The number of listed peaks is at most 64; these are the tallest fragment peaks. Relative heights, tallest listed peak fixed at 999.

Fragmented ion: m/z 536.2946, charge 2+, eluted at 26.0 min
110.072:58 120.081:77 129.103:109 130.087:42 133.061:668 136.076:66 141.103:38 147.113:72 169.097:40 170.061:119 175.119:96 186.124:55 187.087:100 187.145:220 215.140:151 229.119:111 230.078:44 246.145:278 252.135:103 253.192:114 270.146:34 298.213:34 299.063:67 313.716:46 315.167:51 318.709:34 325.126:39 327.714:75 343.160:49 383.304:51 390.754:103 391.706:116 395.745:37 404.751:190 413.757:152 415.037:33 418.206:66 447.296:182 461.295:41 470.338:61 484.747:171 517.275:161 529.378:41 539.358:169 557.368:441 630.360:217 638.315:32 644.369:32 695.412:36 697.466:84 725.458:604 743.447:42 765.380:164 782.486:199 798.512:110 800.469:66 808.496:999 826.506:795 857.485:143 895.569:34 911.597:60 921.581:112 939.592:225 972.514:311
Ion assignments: 175.12: y1, 418.21: y3, 517.28: y4, 630.36: y5, 743.45: y6, 800.47: y7, 857.49: y8, 972.51: y9
Assignment: VN[Deamidated]GGLLVQDR
Chance of being right: 90%
Monoisotopic mass: 1070.5720 Da
Precursor mass error: +2.4 ppm
Intensity explained: 12%
Measured neutral mass: 1070.575 Da
Stretches of unproven order: Q8-D9

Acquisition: Enzyme: trypsin. The mass spectrometer used was Orbitrap Fusion Lumos, with HCD as the fragmentation method.